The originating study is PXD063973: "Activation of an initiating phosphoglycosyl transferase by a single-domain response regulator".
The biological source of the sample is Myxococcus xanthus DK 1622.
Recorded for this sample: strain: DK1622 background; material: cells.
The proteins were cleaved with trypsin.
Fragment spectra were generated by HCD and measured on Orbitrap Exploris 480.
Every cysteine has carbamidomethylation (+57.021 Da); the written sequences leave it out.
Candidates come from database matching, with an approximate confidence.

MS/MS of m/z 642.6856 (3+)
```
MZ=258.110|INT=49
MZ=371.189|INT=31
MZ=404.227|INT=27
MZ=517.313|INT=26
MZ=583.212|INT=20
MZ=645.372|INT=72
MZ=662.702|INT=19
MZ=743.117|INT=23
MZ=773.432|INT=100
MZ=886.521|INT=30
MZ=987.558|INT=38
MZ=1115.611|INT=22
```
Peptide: ADALAQLQQTLQQLTQR
P(correct): 99%
Modified residues: none
Formula: C81H140N26O28
Calculated mass: 1925.0330 Da
Precursor error: +1.0 ppm
Intensity explained: 86%
Backbone bonds with an ion: 9 of 16
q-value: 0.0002
From protein: ATP synthase subunit delta (atpH, Q1CWT4)
Position in protein: 123-139
Measured neutral mass: 1925.035 Da
Cleavage: one end was not made by the enzyme
Order taken from the database: A1-A3, A5-Q8, T15-R17
Labelled peaks:
```
MZ=258.110|INT=49 "b3"
MZ=371.189|INT=31 "b4"
MZ=404.227|INT=27 "y3"
MZ=517.313|INT=26 "y4"
MZ=583.212|INT=20 "none"
MZ=645.372|INT=72 "y5"
MZ=662.702|INT=19 "none"
MZ=743.117|INT=23 "none"
MZ=773.432|INT=100 "y6"
MZ=886.521|INT=30 "y7"
MZ=987.558|INT=38 "y8"
MZ=1115.611|INT=22 "y9"
```